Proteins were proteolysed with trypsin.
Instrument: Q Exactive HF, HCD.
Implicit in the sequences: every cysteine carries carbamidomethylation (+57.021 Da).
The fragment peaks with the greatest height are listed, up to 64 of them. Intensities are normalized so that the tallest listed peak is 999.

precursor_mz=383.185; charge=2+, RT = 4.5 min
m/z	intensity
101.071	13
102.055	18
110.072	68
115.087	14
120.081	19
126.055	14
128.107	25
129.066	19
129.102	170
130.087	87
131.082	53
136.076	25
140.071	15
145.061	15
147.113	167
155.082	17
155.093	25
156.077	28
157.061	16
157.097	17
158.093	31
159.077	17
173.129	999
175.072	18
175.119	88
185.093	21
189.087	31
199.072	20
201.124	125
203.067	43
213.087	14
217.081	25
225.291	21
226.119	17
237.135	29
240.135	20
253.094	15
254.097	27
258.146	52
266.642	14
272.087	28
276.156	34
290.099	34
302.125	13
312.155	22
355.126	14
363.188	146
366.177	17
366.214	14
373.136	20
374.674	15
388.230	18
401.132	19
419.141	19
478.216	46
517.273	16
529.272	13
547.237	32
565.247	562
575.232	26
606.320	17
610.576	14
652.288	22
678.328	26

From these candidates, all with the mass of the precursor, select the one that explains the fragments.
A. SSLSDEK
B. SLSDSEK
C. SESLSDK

SLSDSEK (B). Matches among the b and y ions: 5 for A, 7 for B and 3 for C.

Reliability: almost certain, 99%
Assigned peaks: {"102.06": "immonium E", "129.10": "y1-H2O", "130.09": "y1-NH3", "147.11": "y1", "173.13": "a2", "175.07": "SD-CO internal", "189.09": "SE-CO internal", "199.07": "SE-H2O internal", "201.12": "b2", "203.07": "SD internal", "217.08": "SE internal", "258.15": "y2-H2O", "272.09": "SDS-H2O internal", "276.16": "y2", "290.10": "SDS internal", "363.19": "y3", "374.67": "p-NH3++", "419.14": "SDSE internal", "478.22": "y4", "547.24": "y5-H2O", "565.25": "y5", "678.33": "y6"}